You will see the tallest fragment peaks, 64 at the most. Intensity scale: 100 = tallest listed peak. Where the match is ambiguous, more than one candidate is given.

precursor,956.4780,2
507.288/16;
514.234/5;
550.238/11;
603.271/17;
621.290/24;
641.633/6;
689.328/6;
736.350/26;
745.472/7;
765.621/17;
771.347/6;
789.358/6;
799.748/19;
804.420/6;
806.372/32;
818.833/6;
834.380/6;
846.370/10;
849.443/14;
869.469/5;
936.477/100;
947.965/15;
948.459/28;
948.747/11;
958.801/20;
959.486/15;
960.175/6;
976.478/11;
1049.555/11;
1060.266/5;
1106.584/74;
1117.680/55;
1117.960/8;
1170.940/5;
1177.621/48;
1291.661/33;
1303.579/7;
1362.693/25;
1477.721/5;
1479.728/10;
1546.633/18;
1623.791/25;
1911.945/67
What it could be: {"SSIFDANAGISLNDNFVK": "99%"}
PTMs: none | Formula: C84H130N22O29 | Error: +2.1 ppm | Cleavages seen: 10 of 17 | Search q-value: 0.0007 | Order not shown by the fragments: S1-F4, N13-D14, N15-K18
Peak identities: y8 936.477 | y10 1106.584 | prec 1911.945 | y11 1177.621 | y12 1291.661 | b8 806.372 | prec-NH3²⁺ isotope 948.459 | y6 736.350 | y13 1362.693 | b6 621.290 | b6-H2O 603.271 | y4 507.288 | prec-NH3²⁺ 947.965 | y7 849.443 | y9 1049.555 | b10 976.478 | b9-NH3 846.370 | y14 1477.721

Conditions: Origin (species): Pythium sp. PV So7. Digestion was done with trypsin. MS instrument: Bruker Daltonics micrOTOF series.